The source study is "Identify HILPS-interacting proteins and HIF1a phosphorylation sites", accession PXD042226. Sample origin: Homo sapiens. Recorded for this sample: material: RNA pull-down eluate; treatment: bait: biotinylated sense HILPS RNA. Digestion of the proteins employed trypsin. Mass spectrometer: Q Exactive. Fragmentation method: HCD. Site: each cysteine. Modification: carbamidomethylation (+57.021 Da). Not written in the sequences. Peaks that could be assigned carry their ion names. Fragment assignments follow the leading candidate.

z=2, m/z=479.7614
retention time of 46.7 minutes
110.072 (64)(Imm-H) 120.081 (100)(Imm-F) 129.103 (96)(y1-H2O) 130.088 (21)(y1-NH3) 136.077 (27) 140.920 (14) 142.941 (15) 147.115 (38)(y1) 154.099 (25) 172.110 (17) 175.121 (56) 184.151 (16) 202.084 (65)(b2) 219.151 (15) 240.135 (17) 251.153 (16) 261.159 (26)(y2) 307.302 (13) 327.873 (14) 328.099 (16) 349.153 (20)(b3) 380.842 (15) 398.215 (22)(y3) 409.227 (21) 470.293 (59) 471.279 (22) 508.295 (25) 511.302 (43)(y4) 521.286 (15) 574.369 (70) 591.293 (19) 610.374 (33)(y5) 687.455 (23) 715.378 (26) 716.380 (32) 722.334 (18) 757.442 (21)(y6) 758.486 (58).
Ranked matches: {"SNFVLHNK": "high"}
Modified residues: none | Chemical formula: C43H67N13O12 | Precursor error: +5.2 ppm | Explained intensity: 45% | Source protein: Zinc finger protein 460 (ZNF460, Q14592) | Species: Homo sapiens | Precursor neutral mass: 957.508 Da | Residues the ladder does not order: S1-N2